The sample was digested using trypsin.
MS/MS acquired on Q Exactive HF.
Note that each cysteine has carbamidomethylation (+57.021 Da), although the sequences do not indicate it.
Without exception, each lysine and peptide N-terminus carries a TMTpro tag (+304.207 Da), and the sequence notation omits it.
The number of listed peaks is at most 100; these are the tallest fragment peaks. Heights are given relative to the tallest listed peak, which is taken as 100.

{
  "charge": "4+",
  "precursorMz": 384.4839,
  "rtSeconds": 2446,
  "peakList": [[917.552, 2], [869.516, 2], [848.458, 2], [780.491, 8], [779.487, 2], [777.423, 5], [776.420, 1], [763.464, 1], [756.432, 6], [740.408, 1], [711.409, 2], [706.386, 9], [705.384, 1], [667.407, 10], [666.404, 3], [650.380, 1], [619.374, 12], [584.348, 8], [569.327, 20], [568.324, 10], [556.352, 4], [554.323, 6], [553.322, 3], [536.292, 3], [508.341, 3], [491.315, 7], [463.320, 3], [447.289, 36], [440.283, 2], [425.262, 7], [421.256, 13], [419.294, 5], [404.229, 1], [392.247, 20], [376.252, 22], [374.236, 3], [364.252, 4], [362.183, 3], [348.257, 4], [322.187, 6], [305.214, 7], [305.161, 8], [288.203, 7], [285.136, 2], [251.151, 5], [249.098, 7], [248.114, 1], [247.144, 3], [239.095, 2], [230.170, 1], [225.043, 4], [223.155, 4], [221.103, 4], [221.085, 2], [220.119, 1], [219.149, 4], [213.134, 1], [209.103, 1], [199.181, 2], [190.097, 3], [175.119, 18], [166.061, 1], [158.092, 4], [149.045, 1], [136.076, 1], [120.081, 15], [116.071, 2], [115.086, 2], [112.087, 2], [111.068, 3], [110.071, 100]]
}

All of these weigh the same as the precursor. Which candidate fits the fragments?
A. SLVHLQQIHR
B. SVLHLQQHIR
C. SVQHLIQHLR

Answer: C
Series b and y, matched ions: 5 for A, 7 for B and 12 for C.

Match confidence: secure
Assigned peaks:
immonium H	110.07
immonium R-NH3	112.09
y1-NH3	158.09
y1	175.12
y3++	213.13
int. HL-CO	223.16
int. HL	251.15
y2	288.20
cleaved tag	305.21
a1	364.25
b1	392.25
y3	425.26
a2	463.32
b2	491.32
y4-NH3	536.29
y4	553.32
b3	619.37
y5	666.40
b4	756.43
y6	779.49
b5	869.52
Probable co-eluting peptide: AAHFVFR, 3+, precursor 384.56. Ions: y2 322.19, y3 421.26, b2 447.29, y4 568.32, b3 584.35, y5 705.38, y6 776.42